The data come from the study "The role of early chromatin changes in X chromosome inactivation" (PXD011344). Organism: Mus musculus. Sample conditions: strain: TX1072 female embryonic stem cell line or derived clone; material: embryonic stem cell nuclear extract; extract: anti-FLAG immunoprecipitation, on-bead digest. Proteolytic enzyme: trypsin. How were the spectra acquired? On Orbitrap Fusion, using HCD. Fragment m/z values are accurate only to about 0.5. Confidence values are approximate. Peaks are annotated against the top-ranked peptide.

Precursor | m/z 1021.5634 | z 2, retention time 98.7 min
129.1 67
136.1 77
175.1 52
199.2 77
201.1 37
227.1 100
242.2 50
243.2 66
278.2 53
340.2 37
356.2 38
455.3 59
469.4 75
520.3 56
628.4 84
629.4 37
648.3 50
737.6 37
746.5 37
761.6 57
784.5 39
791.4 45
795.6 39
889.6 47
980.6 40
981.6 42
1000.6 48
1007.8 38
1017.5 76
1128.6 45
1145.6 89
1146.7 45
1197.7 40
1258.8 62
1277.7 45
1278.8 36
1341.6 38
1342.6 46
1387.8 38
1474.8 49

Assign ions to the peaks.
y1-H2O 129.1
a2 199.2
b2 227.1
y2 278.2
b3 340.2
b4 469.4
y4 520.3
y5 648.3
y6 761.6
b7 784.5
y7 889.6
y8 1017.5
y9 1145.6
y9 iso1 1146.7
y10 1258.8
y11 1387.8
y12 1474.8

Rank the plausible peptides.
LILEVSELQQQLQLEMK (almost certain)

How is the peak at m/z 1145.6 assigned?
m/z 1145.6 corresponds to y9, i.e. the last 9 residues (QQQLQLEMK), charge 1+.